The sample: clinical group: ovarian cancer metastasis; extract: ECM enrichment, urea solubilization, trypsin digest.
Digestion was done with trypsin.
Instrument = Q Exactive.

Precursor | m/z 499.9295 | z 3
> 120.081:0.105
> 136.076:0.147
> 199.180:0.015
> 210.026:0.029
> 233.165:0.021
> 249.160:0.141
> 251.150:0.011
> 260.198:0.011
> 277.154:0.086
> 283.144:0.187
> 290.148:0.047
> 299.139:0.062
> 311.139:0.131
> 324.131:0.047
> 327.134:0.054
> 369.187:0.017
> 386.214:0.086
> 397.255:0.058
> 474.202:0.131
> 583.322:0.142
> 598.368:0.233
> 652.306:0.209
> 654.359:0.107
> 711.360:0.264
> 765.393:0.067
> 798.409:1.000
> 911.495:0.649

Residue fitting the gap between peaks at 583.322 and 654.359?
The distance between the peaks is 71.037, which fits the residue mass of alanine (A), 71.037.

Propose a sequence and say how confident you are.
- FYYLLSGAGEHLK (0.99)

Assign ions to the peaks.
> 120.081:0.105 [F immonium]
> 136.076:0.147 [Y immonium]
> 199.180:0.015 [?]
> 210.026:0.029 [?]
> 233.165:0.021 [?]
> 249.160:0.141 [YL-CO internal]
> 251.150:0.011 [HL internal]
> 260.198:0.011 [y2]
> 277.154:0.086 [YL internal]
> 283.144:0.187 [a2]
> 290.148:0.047 [?]
> 299.139:0.062 [YY-CO internal]
> 311.139:0.131 [b2]
> 324.131:0.047 [GEH internal]
> 327.134:0.054 [YY internal]
> 369.187:0.017 [?]
> 386.214:0.086 [?]
> 397.255:0.058 [y3]
> 474.202:0.131 [b3]
> 583.322:0.142 [y5]
> 598.368:0.233 [?]
> 652.306:0.209 [?]
> 654.359:0.107 [y6]
> 711.360:0.264 [?]
> 765.393:0.067 [?]
> 798.409:1.000 [y8]
> 911.495:0.649 [y9]

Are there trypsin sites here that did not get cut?
Count: 0.

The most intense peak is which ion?
The signal at m/z 798.409 is annotated y8: the last 8 residues (SGAGEHLK), charge 1+.

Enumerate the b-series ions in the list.
b2 and b3.